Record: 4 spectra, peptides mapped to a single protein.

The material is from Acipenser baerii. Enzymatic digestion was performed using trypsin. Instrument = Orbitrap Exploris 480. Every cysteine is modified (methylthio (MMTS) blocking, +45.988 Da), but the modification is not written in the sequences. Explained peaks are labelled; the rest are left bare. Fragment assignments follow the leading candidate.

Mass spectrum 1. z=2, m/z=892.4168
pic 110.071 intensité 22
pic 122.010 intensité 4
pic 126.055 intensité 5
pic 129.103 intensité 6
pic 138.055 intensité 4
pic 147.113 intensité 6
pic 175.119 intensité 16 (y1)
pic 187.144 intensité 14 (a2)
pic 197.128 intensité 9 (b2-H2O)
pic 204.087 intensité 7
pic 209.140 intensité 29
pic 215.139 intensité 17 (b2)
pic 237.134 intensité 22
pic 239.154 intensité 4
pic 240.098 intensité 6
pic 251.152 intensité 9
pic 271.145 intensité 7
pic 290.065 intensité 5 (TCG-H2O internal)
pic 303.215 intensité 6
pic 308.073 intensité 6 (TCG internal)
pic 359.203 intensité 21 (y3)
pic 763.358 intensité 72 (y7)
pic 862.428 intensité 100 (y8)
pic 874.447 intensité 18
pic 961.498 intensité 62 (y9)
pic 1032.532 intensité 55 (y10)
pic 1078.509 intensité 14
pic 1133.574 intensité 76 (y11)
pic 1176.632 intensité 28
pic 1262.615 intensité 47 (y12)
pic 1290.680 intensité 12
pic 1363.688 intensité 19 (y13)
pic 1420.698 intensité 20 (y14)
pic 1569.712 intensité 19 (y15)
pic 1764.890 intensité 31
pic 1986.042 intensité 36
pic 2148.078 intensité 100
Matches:
* LTCGTETAVVSTSEPSR, 0.99

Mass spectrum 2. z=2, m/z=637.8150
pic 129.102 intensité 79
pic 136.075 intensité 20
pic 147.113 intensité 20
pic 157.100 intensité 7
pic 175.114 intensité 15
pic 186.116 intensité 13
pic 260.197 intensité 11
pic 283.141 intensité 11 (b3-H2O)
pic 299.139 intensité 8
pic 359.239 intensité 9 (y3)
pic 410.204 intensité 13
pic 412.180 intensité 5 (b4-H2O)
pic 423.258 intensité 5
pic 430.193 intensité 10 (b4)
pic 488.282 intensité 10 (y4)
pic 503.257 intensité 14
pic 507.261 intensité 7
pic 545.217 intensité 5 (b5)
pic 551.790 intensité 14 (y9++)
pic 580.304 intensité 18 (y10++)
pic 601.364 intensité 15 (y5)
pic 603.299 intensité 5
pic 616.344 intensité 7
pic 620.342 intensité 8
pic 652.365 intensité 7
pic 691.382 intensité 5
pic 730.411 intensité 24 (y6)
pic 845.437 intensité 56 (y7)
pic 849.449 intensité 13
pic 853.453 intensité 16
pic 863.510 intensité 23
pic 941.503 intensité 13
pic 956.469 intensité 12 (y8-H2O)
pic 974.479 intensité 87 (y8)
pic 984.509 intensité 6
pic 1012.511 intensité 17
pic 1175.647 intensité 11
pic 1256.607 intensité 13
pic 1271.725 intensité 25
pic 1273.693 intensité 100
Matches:
* DGKEDELEALR, 0.99

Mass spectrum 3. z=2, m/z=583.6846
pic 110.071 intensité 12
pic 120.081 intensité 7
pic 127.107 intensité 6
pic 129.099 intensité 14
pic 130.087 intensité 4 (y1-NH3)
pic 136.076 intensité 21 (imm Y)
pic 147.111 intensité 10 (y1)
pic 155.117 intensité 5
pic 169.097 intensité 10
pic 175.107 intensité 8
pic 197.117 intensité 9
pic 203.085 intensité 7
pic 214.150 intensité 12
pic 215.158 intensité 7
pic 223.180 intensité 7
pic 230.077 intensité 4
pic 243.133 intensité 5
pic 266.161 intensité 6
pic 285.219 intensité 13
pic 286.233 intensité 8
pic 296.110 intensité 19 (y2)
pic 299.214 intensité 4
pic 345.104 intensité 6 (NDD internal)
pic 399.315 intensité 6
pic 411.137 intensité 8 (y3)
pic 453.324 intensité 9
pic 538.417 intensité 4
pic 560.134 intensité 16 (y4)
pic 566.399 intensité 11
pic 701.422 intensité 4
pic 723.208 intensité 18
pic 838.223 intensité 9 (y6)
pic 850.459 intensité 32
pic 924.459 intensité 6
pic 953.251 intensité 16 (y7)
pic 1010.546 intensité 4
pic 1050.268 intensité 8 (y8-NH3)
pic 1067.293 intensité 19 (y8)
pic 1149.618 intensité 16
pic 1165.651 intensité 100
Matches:
* VNDDYCDCK, 0.99

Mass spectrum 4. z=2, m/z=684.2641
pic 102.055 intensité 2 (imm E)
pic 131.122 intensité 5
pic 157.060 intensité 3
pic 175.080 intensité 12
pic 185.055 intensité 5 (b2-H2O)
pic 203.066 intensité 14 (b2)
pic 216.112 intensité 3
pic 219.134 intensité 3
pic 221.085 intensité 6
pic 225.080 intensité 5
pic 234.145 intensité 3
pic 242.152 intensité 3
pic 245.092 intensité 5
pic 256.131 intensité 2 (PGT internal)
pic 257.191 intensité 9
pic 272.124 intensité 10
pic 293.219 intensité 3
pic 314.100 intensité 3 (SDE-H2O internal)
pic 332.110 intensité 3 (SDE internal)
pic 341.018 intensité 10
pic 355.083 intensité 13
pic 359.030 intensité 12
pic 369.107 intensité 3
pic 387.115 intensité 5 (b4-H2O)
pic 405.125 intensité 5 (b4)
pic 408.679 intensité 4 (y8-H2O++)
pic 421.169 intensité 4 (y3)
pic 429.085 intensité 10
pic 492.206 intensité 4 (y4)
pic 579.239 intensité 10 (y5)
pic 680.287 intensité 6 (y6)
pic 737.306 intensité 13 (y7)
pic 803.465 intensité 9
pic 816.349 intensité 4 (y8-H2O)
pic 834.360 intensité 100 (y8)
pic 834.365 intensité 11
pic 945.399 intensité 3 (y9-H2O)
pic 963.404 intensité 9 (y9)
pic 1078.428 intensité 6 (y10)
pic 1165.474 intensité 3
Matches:
* DSSDEPGTSACPR, 0.99

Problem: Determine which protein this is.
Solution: Glucosidase 2 subunit beta (PRKCSH, A0AAD8CLY4, Acipenser oxyrinchus).

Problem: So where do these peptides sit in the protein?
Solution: VNDDYCDCK (85-93), DSSDEPGTSACPR (94-106), DGKEDELEALR (201-211), LTCGTETAVVSTSEPSR (507-523).

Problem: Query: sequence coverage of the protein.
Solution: 50 of 550 residues (9%).